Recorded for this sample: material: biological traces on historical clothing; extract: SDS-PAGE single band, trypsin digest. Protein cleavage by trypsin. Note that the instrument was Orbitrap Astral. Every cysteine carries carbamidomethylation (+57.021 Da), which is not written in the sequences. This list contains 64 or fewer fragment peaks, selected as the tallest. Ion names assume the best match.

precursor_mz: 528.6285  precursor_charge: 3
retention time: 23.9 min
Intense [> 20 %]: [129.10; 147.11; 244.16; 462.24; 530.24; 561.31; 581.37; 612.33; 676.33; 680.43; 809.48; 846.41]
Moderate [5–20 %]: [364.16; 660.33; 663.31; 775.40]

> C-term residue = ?
Lysine, symbol K.

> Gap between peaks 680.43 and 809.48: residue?
The residue matching the gap of 129.05 is glutamate (E), residue mass 129.04.

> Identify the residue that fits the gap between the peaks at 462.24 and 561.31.
The gap amounts to 99.07; the matching residue is valine (V) at residue mass 99.07.

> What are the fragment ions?
129.10  y(1)-H2O
147.11  y(1)
244.16  y(2)
462.24  y(4)
561.31  y(5)
581.37  b(5)
612.33  y(6)-CH4SO
676.33  y(6)
680.43  b(6)
775.40  y(7)
809.48  b(7)

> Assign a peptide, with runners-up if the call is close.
{"KPLEIVEVDVAM(ox)PK": "very high"}

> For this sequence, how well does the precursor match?
The m/z calculates to 528.6286, so the error is -0.2 ppm.